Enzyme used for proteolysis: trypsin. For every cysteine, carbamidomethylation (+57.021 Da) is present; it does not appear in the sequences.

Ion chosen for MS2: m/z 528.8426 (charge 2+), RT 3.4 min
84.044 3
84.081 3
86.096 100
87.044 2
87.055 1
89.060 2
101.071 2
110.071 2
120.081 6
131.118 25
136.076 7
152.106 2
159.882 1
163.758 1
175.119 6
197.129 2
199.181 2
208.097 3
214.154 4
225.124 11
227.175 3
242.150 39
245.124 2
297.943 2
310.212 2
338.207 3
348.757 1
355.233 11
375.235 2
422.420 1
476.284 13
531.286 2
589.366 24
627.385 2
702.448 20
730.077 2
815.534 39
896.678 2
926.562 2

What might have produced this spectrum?
LQLILTLSR
How sure: firm, 99%

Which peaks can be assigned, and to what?
Imm-Q-NH3 84.044
Imm-L/I 86.096
Imm-Q 101.071
y1+ 175.119
internal LI-CO 199.181
a2+ 214.154
b2-NH3+ 225.124
internal LI 227.175
b2+ 242.150
y2-NH3+ 245.124
b3-NH3+ 338.207
b3+ 355.233
y3+ 375.235
y4+ 476.284
y5+ 589.366
y6+ 702.448
y7+ 815.534
y8-NH3+ 926.562

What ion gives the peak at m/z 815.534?
m/z 815.534 is labelled y7+, which refers to the last 7 residues (LILTLSR), charge 1+.